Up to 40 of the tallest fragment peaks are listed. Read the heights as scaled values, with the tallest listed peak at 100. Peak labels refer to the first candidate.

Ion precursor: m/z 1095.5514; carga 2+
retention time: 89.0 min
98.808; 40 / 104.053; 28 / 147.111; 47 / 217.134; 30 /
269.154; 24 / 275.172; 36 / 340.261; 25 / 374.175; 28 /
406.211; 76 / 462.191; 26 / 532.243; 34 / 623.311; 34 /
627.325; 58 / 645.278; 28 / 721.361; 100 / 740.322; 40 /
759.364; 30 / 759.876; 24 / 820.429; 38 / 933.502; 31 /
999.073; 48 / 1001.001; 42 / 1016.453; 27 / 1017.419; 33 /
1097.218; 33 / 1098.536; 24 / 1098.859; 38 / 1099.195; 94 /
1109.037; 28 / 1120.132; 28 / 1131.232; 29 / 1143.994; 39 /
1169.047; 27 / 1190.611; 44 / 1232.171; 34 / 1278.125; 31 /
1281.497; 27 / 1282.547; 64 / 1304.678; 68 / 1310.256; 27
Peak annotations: M immonium 104.053, y1 147.111, a2 217.134, y2 275.172, b3 374.175, y3 406.211, b5 532.243, b6-H2O 627.325, y6 721.361, b7 759.364, y7 820.429, y8 933.502, y10 1190.611
Potential peptides:
#1 MLEASLNQIEQLVSDLMQK - possible
#2 MLEASLNQLEQLVSDLMQK - possible

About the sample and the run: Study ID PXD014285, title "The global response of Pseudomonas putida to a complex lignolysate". Sample: Pseudomonas putida KT2440. Cell pellet proteins extracted, quantified by BioRad DC assay, reduced, alkylated, trypsin digested; 20 ug peptides analysed on Agilent 1290 UHPLC coupled to 6550 iFunnel Q-TOF. Sample conditions: strain: KT2440; material: cell pellet; time: 10 hours. Peptides were generated by digestion with trypsin. The mass spectrometer used for acquisition was 6550 iFunnel Q-TOF LC/MS.